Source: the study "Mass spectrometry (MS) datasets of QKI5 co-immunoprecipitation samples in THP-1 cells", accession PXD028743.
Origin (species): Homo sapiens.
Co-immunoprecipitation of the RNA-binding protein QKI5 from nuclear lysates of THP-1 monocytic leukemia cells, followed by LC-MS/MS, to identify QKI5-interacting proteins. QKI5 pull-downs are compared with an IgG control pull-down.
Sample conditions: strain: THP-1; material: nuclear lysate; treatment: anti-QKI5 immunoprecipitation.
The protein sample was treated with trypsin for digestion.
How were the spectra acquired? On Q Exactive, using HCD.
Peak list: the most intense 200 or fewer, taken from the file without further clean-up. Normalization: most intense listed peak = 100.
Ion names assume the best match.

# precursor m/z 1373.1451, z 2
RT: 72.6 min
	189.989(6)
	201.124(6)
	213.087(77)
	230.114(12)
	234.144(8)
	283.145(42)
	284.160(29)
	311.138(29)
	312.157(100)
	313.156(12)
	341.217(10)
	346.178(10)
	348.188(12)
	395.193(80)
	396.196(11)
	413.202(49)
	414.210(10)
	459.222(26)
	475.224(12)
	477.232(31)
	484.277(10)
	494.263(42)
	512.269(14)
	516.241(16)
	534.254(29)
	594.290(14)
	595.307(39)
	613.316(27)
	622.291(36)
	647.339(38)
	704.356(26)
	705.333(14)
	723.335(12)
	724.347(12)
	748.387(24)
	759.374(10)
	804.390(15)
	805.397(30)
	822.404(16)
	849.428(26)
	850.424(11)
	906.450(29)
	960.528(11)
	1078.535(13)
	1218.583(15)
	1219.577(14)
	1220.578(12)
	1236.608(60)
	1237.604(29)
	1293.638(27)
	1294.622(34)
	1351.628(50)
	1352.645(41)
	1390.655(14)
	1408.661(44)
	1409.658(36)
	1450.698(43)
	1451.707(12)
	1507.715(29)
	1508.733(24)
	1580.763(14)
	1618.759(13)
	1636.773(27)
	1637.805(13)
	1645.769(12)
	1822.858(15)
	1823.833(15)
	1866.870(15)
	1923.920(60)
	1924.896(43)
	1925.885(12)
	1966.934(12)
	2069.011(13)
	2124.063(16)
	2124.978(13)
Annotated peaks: internal PDV = 312.157; y17 = 1923.920; y12 = 1236.608; y13 = 1351.628; internal PDVT = 413.202; y14 = 1450.698; a2 = 283.145; y6 = 647.339; b5 = 622.291; y4 = 477.232; b2 = 311.138; y12 isotope = 1237.604; internal PDVTVT = 613.316; y15 = 1636.773; y4-H2O = 459.222; y8 = 849.428; y7 = 748.387; b7 = 822.404; b7-H2O = 804.390; y16 = 1822.858; y12-H2O = 1218.583; y12-H2O isotope = 1219.577; internal PDVTV = 512.269; a5 = 594.290; b6-H2O = 705.333; y10 = 1078.535; y15-H2O = 1618.759; y14 isotope = 1451.707; y3 = 348.188; b6 = 723.335; y12-H2O 2nd isotope = 1220.578; y8 isotope = 850.424; y2 = 234.144
Putative IDs:
* YFPDVTVTWE[Carbamidomethyl]VDGTTQTTGIENSK, low, 55%
* YFPDVTVTWEVD[Carbamidomethyl]GTTQTTGIENSK, very low, 15%
Precursor neutral mass: 2744.276 Da